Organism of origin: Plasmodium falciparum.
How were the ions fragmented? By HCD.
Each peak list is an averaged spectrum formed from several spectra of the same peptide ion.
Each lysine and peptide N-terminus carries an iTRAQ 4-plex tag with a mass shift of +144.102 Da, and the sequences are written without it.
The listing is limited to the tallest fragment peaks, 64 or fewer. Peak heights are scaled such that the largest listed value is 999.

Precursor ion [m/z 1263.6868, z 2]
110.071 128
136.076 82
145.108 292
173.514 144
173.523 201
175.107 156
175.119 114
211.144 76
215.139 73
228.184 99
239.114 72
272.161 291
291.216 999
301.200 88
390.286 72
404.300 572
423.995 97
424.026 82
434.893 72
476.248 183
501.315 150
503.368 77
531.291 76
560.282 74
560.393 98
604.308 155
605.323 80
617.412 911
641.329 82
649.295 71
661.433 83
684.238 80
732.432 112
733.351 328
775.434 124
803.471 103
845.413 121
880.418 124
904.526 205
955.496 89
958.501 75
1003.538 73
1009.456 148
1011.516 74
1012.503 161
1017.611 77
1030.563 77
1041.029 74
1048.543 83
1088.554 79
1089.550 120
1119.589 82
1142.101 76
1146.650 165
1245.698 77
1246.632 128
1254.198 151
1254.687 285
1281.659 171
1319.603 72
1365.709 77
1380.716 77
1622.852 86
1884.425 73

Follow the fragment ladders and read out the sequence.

Neutral precursor mass: 2525.359 Da, from m/z 1263.6868 at charge 2+.

y series, read from the C-terminus, starting from water plus a proton (19.018):
y1 291.216: +272.198 = K(+144.10)
y2 404.300: +113.084 = L/I
y3 503.368: +99.068 = V
y4 560.393: +57.025 = G
y5 617.412: +57.019 = G
y6 732.432: +115.020 = D
y7 803.471: +71.039 = A
y8 904.526: +101.055 = T
y9 1017.611: +113.085 = L/I
y10 1146.650: +129.039 = E
Gap from the last y ion to MH+: 1379.72 = an unread stretch

Here is the b series, read from the N-terminus and starting from a proton (1.007):
b? 476.248: +475.241 = an unread stretch
b? 604.308: +128.060 = Q
b? 733.351: +129.043 = E
b? 880.418: +147.067 = F
b? 1009.456: +129.038 = E
b? 1281.659: +272.203 = K(+144.10)
b? 1380.716: +99.057 = V
b? 1622.852: +242.136 = a gap (could be E + L/I, in either order)

What the steps support is (475.241 Da)QEFEKVELTADGGVLK; they leave the rest open. Any L could be I.

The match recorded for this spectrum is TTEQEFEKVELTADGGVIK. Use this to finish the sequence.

The gap of 475.241 is [+144.1021]-TTE, calculated 475.240.
Whole peptide: calculated 2525.359 Da, measured 2525.359.

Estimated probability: 99%
Peaks accounted for: 145.108: cleaved tag, 215.139: LT internal, 291.216: y1, 404.300: y2, 476.248: b3, 501.315: EKV internal, 503.368: y3, 560.393: y4, 604.308: b4, 617.412: y5, 732.432: y6, 733.351: b5, 803.471: y7, 880.418: b6, 904.526: y8, 955.496: b14++, 1009.456: b7, 1012.503: b16++, 1017.611: y9, 1146.650: y10, 1254.687: precursor-H2O++, 1281.659: b8, 1380.716: b9, 1622.852: b11